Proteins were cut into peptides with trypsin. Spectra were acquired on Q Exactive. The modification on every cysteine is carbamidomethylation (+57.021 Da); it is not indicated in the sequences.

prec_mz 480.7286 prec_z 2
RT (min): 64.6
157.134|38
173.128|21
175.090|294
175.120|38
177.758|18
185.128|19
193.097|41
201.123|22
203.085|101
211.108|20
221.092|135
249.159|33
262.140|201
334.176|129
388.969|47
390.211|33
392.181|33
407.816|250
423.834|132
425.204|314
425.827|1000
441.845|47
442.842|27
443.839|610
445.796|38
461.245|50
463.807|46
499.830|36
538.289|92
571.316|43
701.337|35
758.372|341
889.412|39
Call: AMGYIYDK (0.99)
Modified residues: none | Theoretical neutral mass: 959.4423 Da | Error: +0.4 ppm | Bonds covered: 5 of 7 | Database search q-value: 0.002 | Order not fixed by the main ion series: G3-Y4, D7-K8
Identified fragments:
a2: 175.090
b2: 203.085
y2: 262.140
int GYI: 334.176
int IYD: 392.181
y3: 425.204
y4: 538.289
y6: 758.372
y7: 889.412